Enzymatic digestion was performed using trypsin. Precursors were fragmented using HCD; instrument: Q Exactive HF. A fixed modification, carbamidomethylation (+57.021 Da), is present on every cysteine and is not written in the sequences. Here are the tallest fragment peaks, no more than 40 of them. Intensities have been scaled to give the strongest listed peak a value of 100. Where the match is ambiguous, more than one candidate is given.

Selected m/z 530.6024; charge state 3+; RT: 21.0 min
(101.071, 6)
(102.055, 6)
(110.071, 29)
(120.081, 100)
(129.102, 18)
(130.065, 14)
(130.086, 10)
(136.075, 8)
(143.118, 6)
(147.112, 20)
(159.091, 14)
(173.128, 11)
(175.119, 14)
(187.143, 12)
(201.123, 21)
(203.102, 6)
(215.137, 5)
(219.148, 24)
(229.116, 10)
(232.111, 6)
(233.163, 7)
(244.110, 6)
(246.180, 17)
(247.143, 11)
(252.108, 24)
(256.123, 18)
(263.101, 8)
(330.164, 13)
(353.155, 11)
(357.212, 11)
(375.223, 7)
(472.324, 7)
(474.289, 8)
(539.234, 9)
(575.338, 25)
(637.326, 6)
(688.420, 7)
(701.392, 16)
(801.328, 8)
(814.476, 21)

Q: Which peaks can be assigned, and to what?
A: 147.112 -> y1, 246.180 -> y2, 375.223 -> y3, 474.289 -> y4, 575.338 -> y5, 688.420 -> y6, 252.108 -> b2, 353.155 -> b3, 539.234 -> b4, 801.328 -> b6, 129.102 -> y1-H2O, 130.086 -> y1-NH3, 357.212 -> y3-H2O, 173.128 -> internal TV-CO, 187.143 -> internal TL-CO, 201.123 -> internal TV, 215.137 -> internal TL, 229.116 -> internal VE, 263.101 -> internal FD, 330.164 -> internal DTL, 102.055 -> E immonium, 110.071 -> H immonium, 120.081 -> F immonium, 159.091 -> W immonium

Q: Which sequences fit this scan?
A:
1) HNTWFDTLTVEVK (confidence 99%)

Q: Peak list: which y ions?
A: y1, y2, y3, y4, y5 and y6.

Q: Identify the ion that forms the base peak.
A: mz=120.081; ion=F immonium; description=the immonium ion of phenylalanine

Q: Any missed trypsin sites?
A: Zero.

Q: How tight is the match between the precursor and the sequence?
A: The calculated m/z comes out at 530.6035, for an error of -2.0 ppm.